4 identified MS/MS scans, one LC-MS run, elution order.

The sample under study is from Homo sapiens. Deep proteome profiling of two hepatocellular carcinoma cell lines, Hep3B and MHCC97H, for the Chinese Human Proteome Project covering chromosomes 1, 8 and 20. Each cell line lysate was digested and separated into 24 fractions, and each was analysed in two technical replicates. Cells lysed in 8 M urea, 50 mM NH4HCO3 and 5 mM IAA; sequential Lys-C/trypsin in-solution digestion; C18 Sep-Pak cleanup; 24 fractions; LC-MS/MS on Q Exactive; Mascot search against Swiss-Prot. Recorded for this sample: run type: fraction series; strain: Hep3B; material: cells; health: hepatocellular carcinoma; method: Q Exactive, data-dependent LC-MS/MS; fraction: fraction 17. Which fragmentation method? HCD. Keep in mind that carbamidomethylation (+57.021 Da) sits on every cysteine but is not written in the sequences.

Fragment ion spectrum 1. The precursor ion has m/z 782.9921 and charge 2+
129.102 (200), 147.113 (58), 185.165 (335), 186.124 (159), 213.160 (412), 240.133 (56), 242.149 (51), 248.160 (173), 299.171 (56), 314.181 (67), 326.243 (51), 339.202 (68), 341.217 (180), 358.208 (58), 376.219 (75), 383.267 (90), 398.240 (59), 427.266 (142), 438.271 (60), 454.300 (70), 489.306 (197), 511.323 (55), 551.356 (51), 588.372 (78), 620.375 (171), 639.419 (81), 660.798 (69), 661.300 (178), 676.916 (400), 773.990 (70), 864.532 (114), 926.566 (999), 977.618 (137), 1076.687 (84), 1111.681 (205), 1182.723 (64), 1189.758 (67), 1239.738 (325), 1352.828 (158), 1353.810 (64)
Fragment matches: 129.102: y1-H2O | 147.113: y1 | 185.165: a2 | 186.124: internal GK | 213.160: b2 | 240.133: internal PAA | 242.149: internal LQ | 248.160: y2 | 299.171: internal IGAG | 314.181: internal GAGK | 326.243: b3 | 339.202: internal PAAV | 341.217: internal VLQ | 358.208: y3-H2O | 376.219: y3 | 383.267: b4 | 438.271: internal PAAVV | 454.300: b5 | 489.306: y4 | 511.323: b6 | 551.356: internal PAAVVL | 588.372: y5 | 620.375: y13^2+ | 639.419: b7 | 676.916: y14^2+ | 773.990: precursor-H2O^2+ | 926.566: y9 | 977.618: b11 | 1076.687: b12 | 1111.681: y11 | 1182.723: y12 | 1189.758: b13 | 1239.738: y13 | 1352.828: y14
Interpretation: VIIGAGKPAAVVLQTK
Match confidence: 99%
Mods: none; Theoretical neutral mass: 1563.9712 Da; Source protein: Neutral alpha-glucosidase AB (GANAB, Q14697); Protein's organism: Homo sapiens

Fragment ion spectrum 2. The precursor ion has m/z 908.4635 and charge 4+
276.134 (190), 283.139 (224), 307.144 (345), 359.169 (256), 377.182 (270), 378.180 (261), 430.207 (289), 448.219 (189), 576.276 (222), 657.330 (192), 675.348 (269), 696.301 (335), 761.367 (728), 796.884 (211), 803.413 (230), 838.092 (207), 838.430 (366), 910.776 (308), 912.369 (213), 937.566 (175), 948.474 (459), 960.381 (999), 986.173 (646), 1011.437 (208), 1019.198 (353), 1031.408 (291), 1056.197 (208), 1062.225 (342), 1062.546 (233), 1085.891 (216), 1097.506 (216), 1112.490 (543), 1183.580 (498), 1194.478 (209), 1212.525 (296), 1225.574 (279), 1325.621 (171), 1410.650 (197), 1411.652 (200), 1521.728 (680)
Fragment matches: 276.134: b3 | 283.139: internal PGQ | 307.144: y2 | 359.169: b4-H2O | 377.182: b4 | 378.180: y3 | 430.207: b5-H2O | 448.219: b5 | 576.276: b6 | 657.330: b7-H2O | 675.348: b7 | 761.367: y13^2+ | 796.884: y14^2+ | 910.776: y25^3+ | 948.474: y26^3+ | 986.173: y27^3+ | 1019.198: y28^3+ | 1097.506: y9 | 1183.580: y22^2+ | 1212.525: y10 | 1325.621: y11 | 1521.728: y13
Interpretation: AGFTAQVIILNHPGQISAGYAPVLDCHTAHIACK
Match confidence: 90%
Mods: only the fixed ones; Theoretical neutral mass: 3629.8235 Da; Source protein: Elongation factor 1-alpha 1 (EEF1A1, P68104); Protein's organism: Homo sapiens

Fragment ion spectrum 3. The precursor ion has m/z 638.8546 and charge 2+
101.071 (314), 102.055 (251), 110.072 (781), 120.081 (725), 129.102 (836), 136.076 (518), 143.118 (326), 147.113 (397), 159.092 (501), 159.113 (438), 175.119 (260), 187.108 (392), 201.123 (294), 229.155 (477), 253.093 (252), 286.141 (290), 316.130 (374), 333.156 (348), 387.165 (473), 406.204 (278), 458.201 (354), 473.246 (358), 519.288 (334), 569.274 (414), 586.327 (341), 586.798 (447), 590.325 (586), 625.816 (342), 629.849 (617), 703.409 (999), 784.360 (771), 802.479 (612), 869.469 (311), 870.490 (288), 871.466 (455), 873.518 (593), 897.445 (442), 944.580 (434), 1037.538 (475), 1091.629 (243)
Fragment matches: 101.071: a1 | 120.081: imm. F | 175.119: y1 | 316.130: b3-NH3 | 333.156: b3 | 387.165: b4-NH3 | 406.204: y4 | 458.201: b5-NH3 | 519.288: y5 | 590.325: y6 | 629.849: precursor-H2O^2+ | 703.409: y7 | 802.479: y8 | 873.518: y9 | 1091.629: y11
Interpretation: QGFAAVLAIGSSR
Match confidence: 99%
Mods: none; Theoretical neutral mass: 1275.6935 Da; Source protein: E3 ubiquitin-protein ligase UBR4 (UBR4, Q5T4S7); Protein's organism: Homo sapiens

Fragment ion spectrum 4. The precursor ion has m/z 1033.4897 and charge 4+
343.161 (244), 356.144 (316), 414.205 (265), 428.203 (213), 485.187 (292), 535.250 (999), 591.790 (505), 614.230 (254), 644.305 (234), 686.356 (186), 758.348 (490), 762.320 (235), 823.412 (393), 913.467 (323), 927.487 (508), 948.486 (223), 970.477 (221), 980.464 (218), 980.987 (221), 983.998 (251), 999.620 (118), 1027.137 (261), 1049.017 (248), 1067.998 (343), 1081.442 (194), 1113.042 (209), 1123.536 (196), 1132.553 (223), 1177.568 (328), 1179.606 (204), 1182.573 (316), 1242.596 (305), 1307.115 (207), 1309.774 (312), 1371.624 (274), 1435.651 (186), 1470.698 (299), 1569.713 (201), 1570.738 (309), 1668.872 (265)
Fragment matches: 686.356: y6 | 823.412: y7 | 948.486: y17^2+ | 970.477: y8 | 983.998: y18^2+ | 1113.042: y20^2+ | 1177.568: y21^2+ | 1435.651: y25^2+ | 1470.698: y12
Interpretation: RSTVFKTTIPEEEEEEEEAAGVVVEEELFHQQGTPR selected as M+1
Match confidence: 90%
Mods: none; Theoretical neutral mass: 4128.9764 Da; Source protein: Lamin-B1 (LMNB1, P20700); Protein's organism: Homo sapiens